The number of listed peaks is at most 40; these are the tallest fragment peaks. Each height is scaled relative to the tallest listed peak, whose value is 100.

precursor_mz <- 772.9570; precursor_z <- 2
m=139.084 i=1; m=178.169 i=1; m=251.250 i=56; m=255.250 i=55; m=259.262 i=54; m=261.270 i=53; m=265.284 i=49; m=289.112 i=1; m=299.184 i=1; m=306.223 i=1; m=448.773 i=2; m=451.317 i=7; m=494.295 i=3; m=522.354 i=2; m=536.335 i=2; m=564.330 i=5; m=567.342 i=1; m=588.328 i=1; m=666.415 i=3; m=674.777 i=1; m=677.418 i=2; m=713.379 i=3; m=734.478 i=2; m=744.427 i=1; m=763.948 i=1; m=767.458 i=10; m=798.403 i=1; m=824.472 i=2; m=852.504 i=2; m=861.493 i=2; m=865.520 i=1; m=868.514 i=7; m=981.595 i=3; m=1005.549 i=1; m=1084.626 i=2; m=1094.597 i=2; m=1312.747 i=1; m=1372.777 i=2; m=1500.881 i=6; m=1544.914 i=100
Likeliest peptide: (tmtpro)-STAITTGSAK(tmtpro)
Confidence in the match: 90%
Runners-up: none found
Modified residues: a TMTpro tag on the N-terminus and a TMTpro tag on K10
Monoisotopic mass: 1543.9067 Da
Precursor mass error: -4.7 ppm
Share of listed intensity explained: 32%
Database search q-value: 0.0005
Protein's organism: Cricetulus griseus
Precursor neutral mass: 1543.899 Da
Order not fixed by the main ion series: S1-A3, G7-S8
Fragment ions: y1 = 451.317, y2 = 522.354, a3 = 536.335, b3 = 564.330, y4 = 666.415, b4 = 677.418, precursor-H2O++ = 763.948, y5 = 767.458, b6-H2O = 861.493, y6 = 868.514, y7 = 981.595, b8-H2O = 1005.549, b9 = 1094.597, precursor = 1544.914

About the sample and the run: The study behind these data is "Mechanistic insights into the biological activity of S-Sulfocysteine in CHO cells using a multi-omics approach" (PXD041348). The sample was sourced from Cricetulus griseus. The sample: run type: fraction series; strain: CHO-K1 GS; material: cells; extract: tryptic peptides, high pH reversed-phase fraction; fraction: fraction 3. The proteins underwent trypsin digestion. What were the spectra measured on? timsTOF Pro.